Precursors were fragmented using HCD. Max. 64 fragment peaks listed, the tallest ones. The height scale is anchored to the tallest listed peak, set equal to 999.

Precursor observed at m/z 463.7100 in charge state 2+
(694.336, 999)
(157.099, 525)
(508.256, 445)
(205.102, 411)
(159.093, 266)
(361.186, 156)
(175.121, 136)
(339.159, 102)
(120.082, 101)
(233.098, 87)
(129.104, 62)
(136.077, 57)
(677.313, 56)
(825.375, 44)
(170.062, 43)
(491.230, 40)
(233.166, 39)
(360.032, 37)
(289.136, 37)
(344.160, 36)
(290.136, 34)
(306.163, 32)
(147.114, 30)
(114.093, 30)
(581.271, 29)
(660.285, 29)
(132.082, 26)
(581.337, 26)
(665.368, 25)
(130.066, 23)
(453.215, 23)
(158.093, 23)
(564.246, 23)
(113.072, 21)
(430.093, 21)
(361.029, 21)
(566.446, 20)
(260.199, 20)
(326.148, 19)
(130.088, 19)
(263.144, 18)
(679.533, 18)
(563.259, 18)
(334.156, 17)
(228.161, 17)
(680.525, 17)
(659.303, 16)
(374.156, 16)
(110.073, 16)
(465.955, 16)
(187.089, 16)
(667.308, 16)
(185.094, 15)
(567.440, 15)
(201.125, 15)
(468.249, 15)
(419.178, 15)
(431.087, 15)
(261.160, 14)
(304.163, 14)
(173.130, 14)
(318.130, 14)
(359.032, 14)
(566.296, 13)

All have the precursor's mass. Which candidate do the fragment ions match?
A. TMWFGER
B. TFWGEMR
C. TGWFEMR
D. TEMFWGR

The answer is TMWFGER, option A. b and y ions that find a matching peak: 8 for A, 3 for B, 3 for C and 2 for D.

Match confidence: 0.90
Peak assignments:
m/z 120.082: imm. F
m/z 158.093: y(1)-NH3
m/z 159.093: imm. W
m/z 175.121: y(1)
m/z 205.102: a(2)
m/z 233.098: b(2)
m/z 290.136: internal-MW-CO
m/z 304.163: y(2)
m/z 306.163: internal-WF-CO
m/z 318.130: internal-MW
m/z 334.156: internal-WF
m/z 339.159: y(5)-NH3 2+
m/z 344.160: y(3)-NH3
m/z 361.186: y(3)
m/z 419.178: b(3)
m/z 491.230: y(4)-NH3
m/z 508.256: y(4)
m/z 677.313: y(5)-NH3
m/z 694.336: y(5)
m/z 825.375: y(6)